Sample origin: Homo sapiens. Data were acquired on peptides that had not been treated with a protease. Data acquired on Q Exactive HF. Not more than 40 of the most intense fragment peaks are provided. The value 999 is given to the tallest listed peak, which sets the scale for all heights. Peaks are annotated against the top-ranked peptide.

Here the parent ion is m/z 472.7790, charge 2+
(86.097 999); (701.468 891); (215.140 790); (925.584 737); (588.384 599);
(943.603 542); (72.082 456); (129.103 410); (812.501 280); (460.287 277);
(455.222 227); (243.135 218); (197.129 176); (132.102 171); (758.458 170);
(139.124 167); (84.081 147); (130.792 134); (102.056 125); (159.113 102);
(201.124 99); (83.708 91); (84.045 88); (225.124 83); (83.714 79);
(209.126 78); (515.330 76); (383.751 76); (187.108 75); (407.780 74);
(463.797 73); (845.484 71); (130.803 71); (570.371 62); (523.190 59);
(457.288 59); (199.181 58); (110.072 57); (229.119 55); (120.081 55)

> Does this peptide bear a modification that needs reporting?
No reportable modification.

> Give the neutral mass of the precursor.
Computed: 943.543 Da. Method: (m/z − 1.00728) × 2.

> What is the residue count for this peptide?
The peptide has 9 residues.

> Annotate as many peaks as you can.
72.082 immonium V | 84.045 immonium Q-NH3 | 86.097 immonium L/I | 132.102 y1 | 159.113 a2 | 187.108 b2 | 515.330 y4 | 758.458 y7 | 845.484 y8

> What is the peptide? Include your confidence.
- VSSGVQRVL 0.98

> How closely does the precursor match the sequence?
The expected m/z is 472.7798, making the error -1.7 ppm.

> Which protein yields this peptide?
CLIP-associating protein 2 (CLASP2, O75122), residues 476 to 484.